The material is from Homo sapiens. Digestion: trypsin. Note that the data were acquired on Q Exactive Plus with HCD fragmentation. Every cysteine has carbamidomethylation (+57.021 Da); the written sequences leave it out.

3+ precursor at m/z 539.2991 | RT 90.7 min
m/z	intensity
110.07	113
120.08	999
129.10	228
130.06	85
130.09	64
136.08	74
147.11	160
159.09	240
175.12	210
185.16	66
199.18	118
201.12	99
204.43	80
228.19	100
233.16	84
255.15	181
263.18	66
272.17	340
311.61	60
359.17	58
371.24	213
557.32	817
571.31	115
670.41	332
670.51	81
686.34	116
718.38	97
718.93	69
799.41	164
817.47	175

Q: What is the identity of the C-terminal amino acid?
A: R, that is, arginine.

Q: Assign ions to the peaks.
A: 175.12 = y1 +R | 272.17 = y2 +P | 371.24 = y3 +V | 557.32 = y4 +W | 670.41 = y5 +L | 817.47 = y6 +F | 686.34 = b6 | 799.41 = b7 +L | 255.15 = y2-NH3 | 201.12 = a2 | 120.08 = immonium F | 159.09 = immonium W

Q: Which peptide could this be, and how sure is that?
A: DIKAEELFLWVPR, 99%

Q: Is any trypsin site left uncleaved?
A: The peptide has 1, after K3.

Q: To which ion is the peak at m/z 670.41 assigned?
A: At m/z 670.41 the ion is y5, which denotes the last 5 residues (LWVPR), charge 1+.

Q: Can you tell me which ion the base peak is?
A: m/z 120.08 represents immonium F, namely the immonium ion of phenylalanine.

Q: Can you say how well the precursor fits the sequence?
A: Referenced to the computed m/z of 539.2996, the error is -0.9 ppm.